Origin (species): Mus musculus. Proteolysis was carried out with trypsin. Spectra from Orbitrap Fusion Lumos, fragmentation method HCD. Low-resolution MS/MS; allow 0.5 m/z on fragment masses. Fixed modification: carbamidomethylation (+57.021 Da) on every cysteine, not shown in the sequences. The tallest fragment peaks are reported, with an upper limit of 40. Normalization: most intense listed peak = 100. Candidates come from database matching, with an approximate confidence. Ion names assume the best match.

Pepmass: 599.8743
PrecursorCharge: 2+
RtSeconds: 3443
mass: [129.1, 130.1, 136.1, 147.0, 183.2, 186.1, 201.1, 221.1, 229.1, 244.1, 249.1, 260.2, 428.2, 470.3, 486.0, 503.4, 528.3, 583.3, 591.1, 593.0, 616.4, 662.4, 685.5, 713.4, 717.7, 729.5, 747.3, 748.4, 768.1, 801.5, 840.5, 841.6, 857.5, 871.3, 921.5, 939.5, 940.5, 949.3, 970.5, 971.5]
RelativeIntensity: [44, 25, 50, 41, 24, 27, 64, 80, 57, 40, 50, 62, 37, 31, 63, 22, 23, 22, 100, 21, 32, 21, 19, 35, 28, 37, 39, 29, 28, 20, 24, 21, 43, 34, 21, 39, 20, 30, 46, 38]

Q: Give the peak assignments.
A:
m/z 129.1: y1-H2O
m/z 147.0: y1
m/z 201.1: a2
m/z 229.1: b2
m/z 260.2: y2
m/z 470.3: b4
m/z 486.0: y8²⁺
m/z 503.4: y4
m/z 583.3: b5
m/z 591.1: precursor-H2O²⁺
m/z 616.4: y5
m/z 729.5: y6
m/z 840.5: y7-NH3
m/z 857.5: y7
m/z 921.5: b8-H2O
m/z 939.5: b8
m/z 940.5: b8 isotope
m/z 970.5: y8

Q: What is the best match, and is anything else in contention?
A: EVIQILKDLK (prob. 99%)

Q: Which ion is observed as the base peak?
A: m/z 591.1 is labelled precursor-H2O²⁺, which refers to the whole peptide after loss of water.